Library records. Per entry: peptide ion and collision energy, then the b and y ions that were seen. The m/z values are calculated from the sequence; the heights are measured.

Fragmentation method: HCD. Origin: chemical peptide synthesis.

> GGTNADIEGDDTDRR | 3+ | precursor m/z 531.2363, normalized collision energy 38
115.050:8 b2
166.114:38 y2 2+
175.119:39 y1
216.098:21 b3
274.151:44 y4 2+
330.141:1 b4
331.220:54 y2
331.664:55 y5 2+
389.178:3 y6 2+
401.178:3 b5
417.689:59 y7 2+
446.247:1 y3
482.210:49 y8 2+
538.752:100 y9 2+
547.295:8 y4
596.265:56 y10 2+
631.784:44 y11 2+
662.322:5 y5
688.805:22 y12 2+
739.329:2 y13 2+
834.370:3 y7
963.413:2 y8

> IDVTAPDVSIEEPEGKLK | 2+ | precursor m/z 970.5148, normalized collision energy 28
229.118:24 b2
260.197:7 y2
328.187:17 b3
429.234:21 b4
445.313:10 y4
500.271:41 b5
671.409:45 y6
712.351:7 b7
720.883:69 y13 2+
756.401:28 y14 2+
800.451:14 y7
806.925:21 y15 2+
811.420:7 b8
856.459:21 y16 2+
913.973:34 y17 2+
929.494:21 y8
1042.578:10 y9
1129.610:34 y10
1228.678:14 y11
1343.705:7 y12
1440.758:100 y13
1511.795:10 y14
1612.843:3 y15

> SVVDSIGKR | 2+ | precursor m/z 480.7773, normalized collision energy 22
175.119:5 y1
187.108:60 b2
280.679:2 y5 2+
286.176:12 b3
303.214:2 y2
338.193:5 y6 2+
360.235:12 y3
387.727:100 y7 2+
401.203:7 b4
437.261:9 y8 2+
473.319:7 y4
488.235:3 b5
560.352:20 y5
601.319:1 b6
675.378:46 y6
774.447:78 y7

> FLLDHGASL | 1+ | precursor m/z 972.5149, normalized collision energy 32
261.160:29 b2
484.251:100 y5
489.271:14 b4
599.278:48 y6
626.330:75 b5
683.351:66 b6
712.362:18 y7
754.388:80 b7
841.420:35 b8

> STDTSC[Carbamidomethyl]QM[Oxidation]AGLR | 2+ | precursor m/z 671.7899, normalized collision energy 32
175.119:24 y1
189.087:63 b2
288.203:10 y2
304.114:28 b3
345.224:41 y3
405.162:22 b4
416.262:42 y4
426.197:12 y7 2+
469.713:14 y8 2+
492.194:3 b5
520.237:6 y9 2+
563.297:38 y5
691.356:47 y6
851.386:61 y7
938.418:100 y8
1039.466:42 y9
1154.493:44 y10

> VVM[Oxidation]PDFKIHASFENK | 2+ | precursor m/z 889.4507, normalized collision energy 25
199.144:47 b2
261.156:23 y2
346.180:69 b3
537.267:15 y4
610.825:9 y10 2+
624.299:12 y5
695.336:14 y6
705.328:8 b6
716.865:57 y12 2+
759.376:11 b13 2+
790.382:95 y13 2+
816.398:17 b14 2+
832.395:48 y7
833.423:24 b7
839.917:17 y14 2+
945.479:15 y8
1073.574:11 y9
1083.566:12 b9
1220.642:23 y10
1432.722:100 y12

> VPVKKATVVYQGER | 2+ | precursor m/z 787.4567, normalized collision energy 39
175.119:27 y1
197.128:68 b2
296.197:9 b3
304.162:9 y2
361.183:6 y3
424.292:6 b4
489.242:5 y4
552.387:2 b5
575.814:5 y10 2+
623.424:3 b6
639.862:9 y11 2+
652.305:15 y5
737.922:5 y13 2+
751.373:21 y6
850.442:21 y7
951.489:50 y8
1022.527:100 y9
1150.621:74 y10
1278.716:30 y11
1377.785:15 y12
1474.838:3 y13

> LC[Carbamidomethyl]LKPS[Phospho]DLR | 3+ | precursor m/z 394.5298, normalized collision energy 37
175.119:23 y1
274.122:8 b2
288.203:100 y2
334.144:3 y5 2+
398.192:3 y6 2+
403.230:4 y3

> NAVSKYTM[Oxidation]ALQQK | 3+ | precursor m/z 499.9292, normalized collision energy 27
147.113:24 y1
258.661:3 y4 2+
275.171:27 y2
367.697:6 y6 2+
403.230:31 y3
418.221:14 y7 2+
500.283:81 b5
516.314:43 y4
587.351:77 y5
607.316:32 y10 2+
612.308:7 b11 2+
663.346:9 b6
692.369:18 y12 2+
734.387:43 y6
764.394:5 b7
835.434:52 y7
982.466:8 b9
998.498:100 y8

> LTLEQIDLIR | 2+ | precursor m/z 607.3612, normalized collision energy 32
175.119:22 y1
215.139:75 b2
288.203:11 y2
328.223:3 b3
379.232:4 y6 2+
401.287:26 y3
443.753:3 y7 2+
457.266:8 b4
500.295:7 y8 2+
516.314:46 y4
550.819:2 y9 2+
585.324:5 b5
629.398:52 y5
757.457:90 y6
813.435:1 b7
886.499:100 y7
999.583:81 y8
1100.631:21 y9

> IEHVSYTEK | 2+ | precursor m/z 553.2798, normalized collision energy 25
147.113:4 y1
243.134:10 b2
276.155:2 y2
377.203:2 y3
380.193:15 b3
432.217:100 y7 2+
479.261:6 b4
496.738:19 y8 2+
540.266:2 y4
566.293:1 b5
627.298:17 y5
726.367:17 y6
830.404:1 b7
863.426:19 y7
959.447:3 b8
992.468:3 y8

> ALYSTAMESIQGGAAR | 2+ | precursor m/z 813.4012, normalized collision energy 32
175.119:18 y1
185.128:40 b2
246.156:9 y2
317.193:5 y3
348.192:23 b3
374.215:12 y4
431.236:50 y5
435.224:7 b4
536.271:3 b5
559.295:51 y6
607.309:7 b6
672.379:25 y7
721.341:1 y14 2+
738.349:3 b7
759.411:79 y8
867.392:2 b8
888.453:79 y9
1019.494:100 y10
1090.531:73 y11
1191.579:39 y12
1252.588:1 b12
1278.611:52 y13
1441.674:14 y14